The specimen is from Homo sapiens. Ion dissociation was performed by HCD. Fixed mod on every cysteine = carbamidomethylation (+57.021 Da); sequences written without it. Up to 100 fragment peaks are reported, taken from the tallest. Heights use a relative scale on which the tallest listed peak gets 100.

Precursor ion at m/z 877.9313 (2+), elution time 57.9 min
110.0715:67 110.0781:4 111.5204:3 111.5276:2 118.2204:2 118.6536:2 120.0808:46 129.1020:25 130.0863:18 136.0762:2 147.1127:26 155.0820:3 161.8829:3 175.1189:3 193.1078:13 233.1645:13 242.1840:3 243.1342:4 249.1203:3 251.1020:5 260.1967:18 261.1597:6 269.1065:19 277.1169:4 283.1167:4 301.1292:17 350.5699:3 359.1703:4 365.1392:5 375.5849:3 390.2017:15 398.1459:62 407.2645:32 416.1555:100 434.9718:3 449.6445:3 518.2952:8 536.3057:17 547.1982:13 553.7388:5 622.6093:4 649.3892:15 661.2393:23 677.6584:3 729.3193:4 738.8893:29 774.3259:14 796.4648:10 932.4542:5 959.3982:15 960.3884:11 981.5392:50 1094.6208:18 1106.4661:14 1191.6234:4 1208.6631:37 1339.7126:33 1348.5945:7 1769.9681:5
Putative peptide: DYHMNLGQFLEFLK
Assignment confidence: 0.99
Close rivals: none
Modifications: none
Formula: C82H119N19O22S
Precursor mass error: -1.0 ppm
Explained intensity: 89%
Backbone bonds with an ion: 11 of 13
Source protein: RWD domain-containing protein 2A (RWDD2A, Q9UIY3)
Organism: Homo sapiens
Order not fixed by the main ion series: D1-Y2, G7-Q8
Annotation:
- H immonium, 110.07
- F immonium, 120.08
- y1-H2O, 129.10
- y1-NH3, 130.09
- Y immonium, 136.08
- y1, 147.11
- internal FL-CO, 233.16
- y2-H2O, 242.18
- internal LE, 243.13
- a2, 251.10
- y2, 260.20
- internal FL, 261.16
- internal HM, 269.11
- internal EF, 277.12
- internal YH, 301.13
- internal FLE, 390.20
- b3-H2O, 398.15
- y3, 407.26
- b3, 416.16
- y4-H2O, 518.30
- y4, 536.31
- b4, 547.20
- b9^2, 553.74
- y5, 649.39
- b5, 661.24
- y12^2, 738.89
- b6, 774.33
- y6, 796.46
- b8, 959.40
- y8, 981.54
- y9, 1094.62
- b9, 1106.47
- y10, 1208.66
- y11, 1339.71
- b11, 1348.59